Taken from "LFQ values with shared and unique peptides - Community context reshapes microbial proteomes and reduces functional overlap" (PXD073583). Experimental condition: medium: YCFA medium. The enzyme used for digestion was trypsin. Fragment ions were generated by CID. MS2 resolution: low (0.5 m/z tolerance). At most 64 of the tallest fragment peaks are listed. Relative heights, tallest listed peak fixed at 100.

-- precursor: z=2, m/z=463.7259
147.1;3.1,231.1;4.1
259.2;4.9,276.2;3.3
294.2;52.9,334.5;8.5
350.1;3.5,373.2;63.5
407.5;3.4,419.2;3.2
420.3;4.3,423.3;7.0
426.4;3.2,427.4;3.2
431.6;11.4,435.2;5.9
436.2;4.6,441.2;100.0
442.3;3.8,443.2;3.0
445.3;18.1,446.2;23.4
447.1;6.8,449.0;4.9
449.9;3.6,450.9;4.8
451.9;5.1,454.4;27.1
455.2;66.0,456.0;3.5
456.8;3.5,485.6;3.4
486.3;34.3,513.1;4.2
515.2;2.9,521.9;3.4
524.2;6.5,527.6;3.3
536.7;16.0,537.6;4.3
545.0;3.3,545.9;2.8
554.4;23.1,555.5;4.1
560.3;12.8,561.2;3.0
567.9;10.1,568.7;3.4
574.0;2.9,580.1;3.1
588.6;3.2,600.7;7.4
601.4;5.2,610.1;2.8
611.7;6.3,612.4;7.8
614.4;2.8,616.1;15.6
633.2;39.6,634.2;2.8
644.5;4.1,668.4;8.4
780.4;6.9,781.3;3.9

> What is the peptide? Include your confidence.
(pyro)-QFNLM(ox)FK
Confidence: high

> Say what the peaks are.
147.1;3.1 y1,231.1;4.1 a2
259.2;4.9 b2,276.2;3.3 y2-H2O
294.2;52.9 y2,334.5;8.5 unassigned
350.1;3.5 unassigned,373.2;63.5 b3
407.5;3.4 unassigned,419.2;3.2 unassigned
420.3;4.3 unassigned,423.3;7.0 unassigned
426.4;3.2 unassigned,427.4;3.2 unassigned
431.6;11.4 unassigned,435.2;5.9 unassigned
436.2;4.6 unassigned,441.2;100.0 y3
442.3;3.8 y3 13C,443.2;3.0 unassigned
445.3;18.1 unassigned,446.2;23.4 unassigned
447.1;6.8 unassigned,449.0;4.9 unassigned
449.9;3.6 unassigned,450.9;4.8 unassigned
451.9;5.1 unassigned,454.4;27.1 unassigned
455.2;66.0 precursor-H2O^2,456.0;3.5 unassigned
456.8;3.5 unassigned,485.6;3.4 unassigned
486.3;34.3 b4,513.1;4.2 unassigned
515.2;2.9 unassigned,521.9;3.4 unassigned
524.2;6.5 unassigned,527.6;3.3 unassigned
536.7;16.0 unassigned,537.6;4.3 unassigned
545.0;3.3 unassigned,545.9;2.8 unassigned
554.4;23.1 y4,555.5;4.1 y4 13C
560.3;12.8 unassigned,561.2;3.0 unassigned
567.9;10.1 unassigned,568.7;3.4 unassigned
574.0;2.9 unassigned,580.1;3.1 unassigned
588.6;3.2 unassigned,600.7;7.4 unassigned
601.4;5.2 unassigned,610.1;2.8 unassigned
611.7;6.3 unassigned,612.4;7.8 unassigned
614.4;2.8 unassigned,616.1;15.6 unassigned
633.2;39.6 b5,634.2;2.8 b5 13C
644.5;4.1 unassigned,668.4;8.4 y5
780.4;6.9 b6,781.3;3.9 b6 13C

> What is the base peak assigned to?
m/z 441.2, ion y3, the last 3 residues (MFK), charge 1+.

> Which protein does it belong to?
Glycine--tRNA ligase (glyQS, A0A1M5ZIQ0, Butyrivibrio fibrisolvens), residues 153 to 159; it is shared, with other genes numbering 3.

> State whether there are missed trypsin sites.
None were missed.